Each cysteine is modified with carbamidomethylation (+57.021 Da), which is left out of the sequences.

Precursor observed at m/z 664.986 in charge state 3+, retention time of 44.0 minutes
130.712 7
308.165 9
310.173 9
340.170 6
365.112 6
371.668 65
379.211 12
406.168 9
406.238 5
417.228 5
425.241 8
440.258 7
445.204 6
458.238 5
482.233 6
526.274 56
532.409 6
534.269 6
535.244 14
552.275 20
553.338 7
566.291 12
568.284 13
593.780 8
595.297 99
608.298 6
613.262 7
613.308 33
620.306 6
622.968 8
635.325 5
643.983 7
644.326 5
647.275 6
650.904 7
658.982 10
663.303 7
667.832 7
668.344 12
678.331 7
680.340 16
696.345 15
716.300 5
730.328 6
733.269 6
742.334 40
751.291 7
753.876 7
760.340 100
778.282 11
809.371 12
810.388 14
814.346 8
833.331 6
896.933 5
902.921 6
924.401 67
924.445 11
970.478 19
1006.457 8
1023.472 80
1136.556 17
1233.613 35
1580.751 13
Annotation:
310.173,y2 +YK
552.275,y4 +QN
680.340,y5 +Q
809.371,y6 +E
924.401,y7 +D
1023.472,y8 +V
1136.556,y9 +L
1233.613,y10 +P
379.211,b4
526.274,b5 +F
613.308,b6 +S
760.340,b7 +M(+15.99)
970.478,b9 +PL
534.269,y4-H2O
535.244,y4-NH3
663.303,y5-NH3
1006.457,y8-NH3
608.298,y10-H2O^2
595.297,b6-H2O
696.345,b7-CH4SO
742.334,b7-H2O
371.668,b7-H2O^2
658.982,parent-H2O^3
406.168,QNY internal
425.241,PLVD internal
Best candidate: HAVAFSM(+15.99)PLVDEQQNYK, probability 0.99
Modified residues: oxidation on M7
Matched intensity: 72%
Backbone bonds with an ion: 11 of 16
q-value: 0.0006
Measured neutral mass: 1991.936 Da

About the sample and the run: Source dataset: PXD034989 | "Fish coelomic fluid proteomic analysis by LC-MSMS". Digestion protease: trypsin. Note that the instrument was timsTOF Pro.